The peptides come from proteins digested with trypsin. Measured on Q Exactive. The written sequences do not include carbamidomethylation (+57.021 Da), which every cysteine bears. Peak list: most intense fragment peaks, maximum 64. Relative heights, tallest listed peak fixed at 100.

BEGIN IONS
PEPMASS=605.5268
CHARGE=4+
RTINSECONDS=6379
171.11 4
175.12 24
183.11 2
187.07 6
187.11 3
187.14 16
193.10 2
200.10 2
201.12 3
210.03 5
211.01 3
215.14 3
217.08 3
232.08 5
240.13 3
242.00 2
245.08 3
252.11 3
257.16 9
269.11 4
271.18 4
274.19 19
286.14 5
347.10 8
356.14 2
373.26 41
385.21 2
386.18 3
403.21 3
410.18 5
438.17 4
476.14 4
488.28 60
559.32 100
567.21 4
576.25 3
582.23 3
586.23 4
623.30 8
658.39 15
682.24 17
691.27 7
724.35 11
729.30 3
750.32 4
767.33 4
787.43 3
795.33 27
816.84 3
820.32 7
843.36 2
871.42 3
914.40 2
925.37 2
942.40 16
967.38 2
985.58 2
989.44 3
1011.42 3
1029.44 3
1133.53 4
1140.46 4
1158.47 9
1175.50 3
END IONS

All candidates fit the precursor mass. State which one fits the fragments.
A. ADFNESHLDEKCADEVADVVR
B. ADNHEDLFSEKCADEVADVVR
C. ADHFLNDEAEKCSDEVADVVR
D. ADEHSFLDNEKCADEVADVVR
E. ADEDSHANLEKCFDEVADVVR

It's B: ADNHEDLFSEKCADEVADVVR.

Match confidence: secure, 99%
Fragment assignments: 171.11 = internal VA; 175.12 = y1; 187.07 = b2; 217.08 = internal SE; 232.08 = internal CA; 245.08 = internal ED; 252.11 = internal NH; 257.16 = y2-NH3; 274.19 = y2; 286.14 = internal VAD; 347.10 = internal CAD; 373.26 = y3; 385.21 = y7-H2O²⁺; 410.18 = a4; 438.17 = b4; 476.14 = internal CADE; 488.28 = y4; 559.32 = y5; 567.21 = b5; 658.39 = y6; 682.24 = b6; 750.32 = b13-H2O²⁺; 767.33 = a7; 787.43 = y7; 795.33 = b7; 816.84 = b14²⁺; 914.40 = a8; 925.37 = b8-NH3; 942.40 = b8; 1011.42 = b9-H2O; 1029.44 = b9; 1133.53 = y10; 1140.46 = b10-H2O; 1158.47 = b10